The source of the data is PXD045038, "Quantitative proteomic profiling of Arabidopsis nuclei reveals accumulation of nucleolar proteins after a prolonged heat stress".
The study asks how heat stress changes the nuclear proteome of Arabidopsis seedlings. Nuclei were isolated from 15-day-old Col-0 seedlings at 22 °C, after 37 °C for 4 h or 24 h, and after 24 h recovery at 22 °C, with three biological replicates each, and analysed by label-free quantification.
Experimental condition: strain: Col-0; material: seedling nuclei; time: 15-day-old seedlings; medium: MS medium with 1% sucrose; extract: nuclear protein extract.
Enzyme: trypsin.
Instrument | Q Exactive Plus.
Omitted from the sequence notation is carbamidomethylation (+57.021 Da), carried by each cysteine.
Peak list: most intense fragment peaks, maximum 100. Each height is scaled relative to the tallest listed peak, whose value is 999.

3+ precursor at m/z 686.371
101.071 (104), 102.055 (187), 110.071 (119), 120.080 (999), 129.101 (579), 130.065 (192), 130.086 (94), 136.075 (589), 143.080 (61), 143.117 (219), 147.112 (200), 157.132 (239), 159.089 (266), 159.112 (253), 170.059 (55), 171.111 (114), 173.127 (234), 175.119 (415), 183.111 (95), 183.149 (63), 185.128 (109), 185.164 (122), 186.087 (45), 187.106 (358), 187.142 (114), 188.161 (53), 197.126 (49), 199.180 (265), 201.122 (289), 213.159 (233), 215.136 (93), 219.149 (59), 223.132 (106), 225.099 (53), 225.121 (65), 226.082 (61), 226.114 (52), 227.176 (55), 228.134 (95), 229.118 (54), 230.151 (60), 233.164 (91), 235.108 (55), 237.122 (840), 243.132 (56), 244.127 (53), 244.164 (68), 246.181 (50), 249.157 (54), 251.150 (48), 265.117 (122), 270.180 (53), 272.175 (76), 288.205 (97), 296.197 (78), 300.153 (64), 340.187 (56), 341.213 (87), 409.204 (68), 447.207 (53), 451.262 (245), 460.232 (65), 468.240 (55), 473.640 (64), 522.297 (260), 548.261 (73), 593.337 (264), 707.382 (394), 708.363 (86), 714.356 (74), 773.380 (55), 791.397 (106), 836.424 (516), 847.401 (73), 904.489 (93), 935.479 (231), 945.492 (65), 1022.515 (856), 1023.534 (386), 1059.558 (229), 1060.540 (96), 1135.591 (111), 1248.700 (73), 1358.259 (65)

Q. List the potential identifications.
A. TYTSLSGVLISVENAAYLR
Estimated confidence: 0.99

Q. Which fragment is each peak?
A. 102.055 -> E immonium | 136.075 -> Y immonium | 175.119 -> y1 | 237.122 -> a2 | 244.127 -> internal SGV | 265.117 -> b2 | 270.180 -> internal GVL | 288.205 -> y2 | 451.262 -> y3 | 468.240 -> y8 2+ | 522.297 -> y4 | 548.261 -> b5-H2O | 593.337 -> y5 | 707.382 -> y6 | 791.397 -> b8-H2O | 836.424 -> y7 | 904.489 -> b9-H2O | 935.479 -> y8 | 1022.515 -> y9 | 1135.591 -> y10 | 1248.700 -> y11